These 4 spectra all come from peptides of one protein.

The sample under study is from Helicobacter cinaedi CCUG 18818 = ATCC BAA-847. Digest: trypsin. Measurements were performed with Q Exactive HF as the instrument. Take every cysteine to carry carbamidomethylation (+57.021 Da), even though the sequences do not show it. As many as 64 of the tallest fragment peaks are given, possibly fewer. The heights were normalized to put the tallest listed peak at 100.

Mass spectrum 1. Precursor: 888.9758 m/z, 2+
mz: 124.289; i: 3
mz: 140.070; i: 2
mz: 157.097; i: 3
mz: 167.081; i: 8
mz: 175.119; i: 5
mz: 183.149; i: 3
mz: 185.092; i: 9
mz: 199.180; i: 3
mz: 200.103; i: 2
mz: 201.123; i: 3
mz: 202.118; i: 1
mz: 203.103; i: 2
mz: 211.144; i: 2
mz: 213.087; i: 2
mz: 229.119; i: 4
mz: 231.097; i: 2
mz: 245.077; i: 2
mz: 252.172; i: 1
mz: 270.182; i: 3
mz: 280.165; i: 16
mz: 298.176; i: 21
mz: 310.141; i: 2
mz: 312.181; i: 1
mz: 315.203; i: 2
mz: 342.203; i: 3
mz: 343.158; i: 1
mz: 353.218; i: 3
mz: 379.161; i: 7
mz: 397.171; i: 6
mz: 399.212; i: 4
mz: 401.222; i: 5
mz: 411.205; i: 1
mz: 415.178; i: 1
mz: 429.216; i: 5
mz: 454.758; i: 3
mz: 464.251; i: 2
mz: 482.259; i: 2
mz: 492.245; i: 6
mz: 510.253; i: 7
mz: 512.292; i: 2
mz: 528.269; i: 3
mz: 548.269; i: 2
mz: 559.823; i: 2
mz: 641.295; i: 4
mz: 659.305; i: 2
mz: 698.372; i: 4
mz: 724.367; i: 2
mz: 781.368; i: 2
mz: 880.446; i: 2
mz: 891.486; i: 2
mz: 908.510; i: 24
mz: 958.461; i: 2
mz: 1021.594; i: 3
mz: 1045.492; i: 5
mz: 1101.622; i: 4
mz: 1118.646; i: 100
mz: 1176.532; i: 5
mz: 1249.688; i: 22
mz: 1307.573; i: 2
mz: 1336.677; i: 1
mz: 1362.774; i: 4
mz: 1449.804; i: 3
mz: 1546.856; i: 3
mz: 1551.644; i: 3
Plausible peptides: {"ETPSLMPLPIWLSHR": "99%"}
Marked peaks: 157.097 (int(PS-CO)), 167.081 (int(PS-H2O)), 175.119 (y1), 183.149 (int(PL-CO)), 185.092 (int(PS)), 201.123 (int(SL)), 203.103 (a2), 211.144 (int(PL)), 213.087 (b2-H2O), 231.097 (b2), 280.165 (int(PSL-H2O)), 298.176 (int(PSL)), 310.141 (b3-H2O), 312.181 (y2), 397.171 (b4-H2O), 399.212 (y3), 415.178 (b4), 429.216 (int(PSLM)), 454.758 (y7 2+), 510.253 (b5-H2O), 512.292 (y4), 528.269 (b5), 559.823 (y9 2+), 641.295 (b6-H2O), 659.305 (b6), 698.372 (y5), 891.486 (y7-NH3), 908.510 (y7), 1021.594 (y8), 1101.622 (y9-NH3), 1118.646 (y9), 1249.688 (y10), 1362.774 (y11), 1449.804 (y12), 1546.856 (y13)

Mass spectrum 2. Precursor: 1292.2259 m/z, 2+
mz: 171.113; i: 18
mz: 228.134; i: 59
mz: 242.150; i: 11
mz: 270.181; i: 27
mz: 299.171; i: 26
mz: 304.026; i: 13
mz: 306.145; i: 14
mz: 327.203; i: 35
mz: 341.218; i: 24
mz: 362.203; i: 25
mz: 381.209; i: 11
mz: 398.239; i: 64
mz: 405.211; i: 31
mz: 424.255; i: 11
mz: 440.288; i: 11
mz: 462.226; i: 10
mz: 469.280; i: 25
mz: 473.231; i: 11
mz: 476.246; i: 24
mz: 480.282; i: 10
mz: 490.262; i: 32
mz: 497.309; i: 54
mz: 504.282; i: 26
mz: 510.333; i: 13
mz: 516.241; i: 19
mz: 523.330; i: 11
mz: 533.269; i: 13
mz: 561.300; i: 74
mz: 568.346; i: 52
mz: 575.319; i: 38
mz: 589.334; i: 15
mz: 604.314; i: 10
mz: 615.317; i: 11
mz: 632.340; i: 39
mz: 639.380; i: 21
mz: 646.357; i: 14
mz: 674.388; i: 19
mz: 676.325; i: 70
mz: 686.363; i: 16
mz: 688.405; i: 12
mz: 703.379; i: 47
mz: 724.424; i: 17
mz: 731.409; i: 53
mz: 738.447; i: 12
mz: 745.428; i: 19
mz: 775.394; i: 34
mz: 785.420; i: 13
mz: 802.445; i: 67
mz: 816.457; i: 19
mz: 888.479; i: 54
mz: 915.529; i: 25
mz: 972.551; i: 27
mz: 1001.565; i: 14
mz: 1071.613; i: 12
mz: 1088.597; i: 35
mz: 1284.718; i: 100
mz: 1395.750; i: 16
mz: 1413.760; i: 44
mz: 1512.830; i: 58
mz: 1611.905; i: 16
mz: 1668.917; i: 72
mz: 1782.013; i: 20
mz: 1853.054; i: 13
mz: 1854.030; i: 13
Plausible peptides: {"AVVQVAYAIGVVEPVSILVDAQGTGK": "99%"}
Marked peaks: 171.113 (b2), 228.134 (int(VQ)), 242.150 (int(AIG)), 270.181 (b3), 299.171 (int(QVA)), 306.145 (int(AYA)), 327.203 (int(VVQ)), 341.218 (int(AIGV)), 362.203 (y4), 381.209 (b4-NH3), 398.239 (b4), 405.211 (int(VAYA)), 473.231 (y5-NH3), 480.282 (b5-NH3), 490.262 (y5), 497.309 (b5), 561.300 (y6), 568.346 (b6), 676.325 (y7), 731.409 (b7), 775.394 (y8), 785.420 (b8-NH3), 802.445 (b8), 888.479 (y9), 915.529 (b9), 972.551 (b10), 1001.565 (y10), 1071.613 (b11), 1088.597 (y11), 1284.718 (y13), 1395.750 (y14-H2O), 1413.760 (y14), 1512.830 (y15), 1611.905 (y16), 1668.917 (y17), 1782.013 (y18), 1853.054 (y19)

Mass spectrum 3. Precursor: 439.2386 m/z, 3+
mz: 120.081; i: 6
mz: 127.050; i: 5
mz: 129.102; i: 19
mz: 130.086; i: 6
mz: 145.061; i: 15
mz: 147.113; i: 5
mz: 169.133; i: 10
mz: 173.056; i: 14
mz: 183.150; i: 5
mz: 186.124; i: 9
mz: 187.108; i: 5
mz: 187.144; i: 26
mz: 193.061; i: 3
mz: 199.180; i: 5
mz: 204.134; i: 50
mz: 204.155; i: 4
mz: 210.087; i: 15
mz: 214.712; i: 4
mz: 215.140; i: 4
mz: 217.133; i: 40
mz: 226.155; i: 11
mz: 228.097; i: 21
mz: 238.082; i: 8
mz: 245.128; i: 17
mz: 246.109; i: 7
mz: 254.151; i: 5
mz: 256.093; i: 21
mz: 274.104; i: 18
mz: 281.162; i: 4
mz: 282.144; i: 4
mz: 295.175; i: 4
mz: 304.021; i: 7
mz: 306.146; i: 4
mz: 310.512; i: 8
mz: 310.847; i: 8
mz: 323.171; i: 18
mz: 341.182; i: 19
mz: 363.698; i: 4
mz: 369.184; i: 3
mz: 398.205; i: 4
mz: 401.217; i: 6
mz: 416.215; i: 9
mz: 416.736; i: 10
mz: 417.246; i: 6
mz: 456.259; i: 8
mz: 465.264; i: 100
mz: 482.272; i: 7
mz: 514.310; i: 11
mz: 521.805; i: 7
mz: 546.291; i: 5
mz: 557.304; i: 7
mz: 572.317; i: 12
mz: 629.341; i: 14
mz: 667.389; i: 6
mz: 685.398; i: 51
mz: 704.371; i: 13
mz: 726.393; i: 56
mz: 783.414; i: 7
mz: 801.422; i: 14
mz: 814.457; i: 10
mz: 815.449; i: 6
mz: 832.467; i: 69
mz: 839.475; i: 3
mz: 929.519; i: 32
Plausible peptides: {"DGTLPFLRPDGK": "99%"}
Marked peaks: 120.081 (Imm-F), 129.102 (y1-H2O), 130.086 (y1-NH3), 145.061 (a2), 147.113 (y1), 173.056 (b2), 186.124 (y2-H2O), 187.108 (y2-NH3), 187.144 (int(TL-CO)), 204.134 (y2), 215.140 (int(TL)), 217.133 (int(PF-CO)), 245.128 (int(PF)), 246.109 (a3), 256.093 (b3-H2O), 274.104 (b3), 398.205 (y4-H2O), 416.215 (y4), 416.736 (y7 2+), 456.259 (y8-H2O 2+), 465.264 (y8 2+), 482.272 (int(LRPD)), 514.310 (int(PFLR)), 521.805 (y9 2+), 572.317 (y5), 667.389 (y6-H2O), 685.398 (y6), 726.393 (int(PFLRPD)), 814.457 (y7-H2O), 832.467 (y7), 929.519 (y8)

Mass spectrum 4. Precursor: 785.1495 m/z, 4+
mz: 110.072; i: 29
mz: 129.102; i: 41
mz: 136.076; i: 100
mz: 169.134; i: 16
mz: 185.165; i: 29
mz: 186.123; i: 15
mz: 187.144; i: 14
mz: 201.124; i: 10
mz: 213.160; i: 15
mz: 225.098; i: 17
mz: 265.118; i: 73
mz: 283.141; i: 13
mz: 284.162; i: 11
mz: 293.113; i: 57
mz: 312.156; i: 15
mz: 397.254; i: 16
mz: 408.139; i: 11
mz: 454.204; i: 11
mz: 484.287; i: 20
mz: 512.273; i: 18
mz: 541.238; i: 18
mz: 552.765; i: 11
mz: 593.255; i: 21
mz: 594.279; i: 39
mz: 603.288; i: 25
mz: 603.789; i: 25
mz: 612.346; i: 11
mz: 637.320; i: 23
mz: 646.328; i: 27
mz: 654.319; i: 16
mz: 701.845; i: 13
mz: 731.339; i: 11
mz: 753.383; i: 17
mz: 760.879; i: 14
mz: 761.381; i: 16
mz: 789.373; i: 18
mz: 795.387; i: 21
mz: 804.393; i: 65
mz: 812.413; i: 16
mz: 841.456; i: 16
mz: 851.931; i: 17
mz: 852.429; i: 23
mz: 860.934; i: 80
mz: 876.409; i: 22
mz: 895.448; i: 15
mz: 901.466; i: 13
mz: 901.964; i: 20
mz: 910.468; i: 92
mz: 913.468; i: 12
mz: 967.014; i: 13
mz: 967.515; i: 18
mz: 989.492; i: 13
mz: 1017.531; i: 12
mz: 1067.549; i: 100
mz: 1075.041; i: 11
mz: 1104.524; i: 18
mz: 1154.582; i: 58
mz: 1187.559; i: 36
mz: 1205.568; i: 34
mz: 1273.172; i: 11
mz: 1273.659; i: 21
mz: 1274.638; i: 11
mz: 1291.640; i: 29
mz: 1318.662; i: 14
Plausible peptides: {"YEDGKPVSIDTIVISTQHSPETQQSHLK": "99%"}
Marked peaks: 110.072 (Imm-H), 129.102 (y1-H2O), 136.076 (Imm-Y), 185.165 (int(IV-CO)), 186.123 (int(GK)), 201.124 (int(SI)), 213.160 (int(IV)), 225.098 (int(HS)), 265.118 (a2), 284.162 (int(PVS)), 293.113 (b2), 397.254 (y3), 408.139 (b3), 454.204 (int(STQH)), 484.287 (y4), 512.273 (int(PVSID)), 552.765 (b10 2+), 593.255 (b5), 594.279 (b11-H2O 2+), 603.288 (b11 2+), 603.789 (b11 2+ isotope), 612.346 (y5), 637.320 (y11-H2O 2+), 646.328 (y11 2+), 701.845 (y12-NH3 2+), 760.879 (y13 2+), 761.381 (a7), 789.373 (b7), 795.387 (y14-H2O 2+), 804.393 (y14 2+), 841.456 (y7), 851.931 (y15-H2O 2+), 852.429 (y15-NH3 2+), 860.934 (y15 2+), 876.409 (b8), 901.466 (y16-H2O 2+), 901.964 (y16-NH3 2+), 910.468 (y16 2+), 967.014 (y17 2+), 967.515 (y17 2+ isotope), 989.492 (b9), 1017.531 (y18 2+), 1067.549 (y9), 1075.041 (y19 2+), 1104.524 (b10), 1154.582 (y10), 1187.559 (b11-H2O), 1205.568 (b11), 1273.172 (y23 2+), 1291.640 (y11), 1318.662 (b12)

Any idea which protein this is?
S-adenosylmethionine synthase (metK, A0AAI8QG96).

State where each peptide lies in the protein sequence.
ETPSLMPLPIWLSHR (130-144), DGTLPFLRPDGK (155-166), YEDGKPVSIDTIVISTQHSPETQQSHLK (173-200), AVVQVAYAIGVVEPVSILVDAQGTGK (295-320).

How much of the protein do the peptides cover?
21% of the sequence (81 out of 386 residues).